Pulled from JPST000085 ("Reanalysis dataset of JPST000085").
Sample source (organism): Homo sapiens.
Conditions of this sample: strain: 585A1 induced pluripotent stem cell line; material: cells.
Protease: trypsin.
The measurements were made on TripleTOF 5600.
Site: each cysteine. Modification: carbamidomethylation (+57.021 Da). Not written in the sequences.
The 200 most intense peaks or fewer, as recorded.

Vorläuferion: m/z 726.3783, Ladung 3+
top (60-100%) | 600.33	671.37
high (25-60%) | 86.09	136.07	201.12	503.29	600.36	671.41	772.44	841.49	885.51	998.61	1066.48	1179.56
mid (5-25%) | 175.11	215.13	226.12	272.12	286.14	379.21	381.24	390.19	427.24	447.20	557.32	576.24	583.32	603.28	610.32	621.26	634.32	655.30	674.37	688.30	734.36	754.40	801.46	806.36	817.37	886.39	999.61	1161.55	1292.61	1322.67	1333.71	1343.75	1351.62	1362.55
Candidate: VAAEMWQSYLILTAPLSQR 90%
Mass error: -10.1 ppm
Share of listed intensity explained: 49%
Cleavages seen: 8 of 18
Taxon: Homo sapiens
Annotation: {"136.07": "immonium Y", "201.12": "LS internal", "503.29": "y4", "583.32": "y5-NH3", "600.33": "y5", "671.37": "y6", "688.30": "b6", "772.44": "y7", "885.51": "y8", "886.39": "b8-NH3", "998.61": "y9", "999.61": "y9 M+1", "1066.48": "b9", "1161.55": "b10-H2O", "1179.56": "b10", "1292.61": "b11", "1343.75": "y12-H2O"}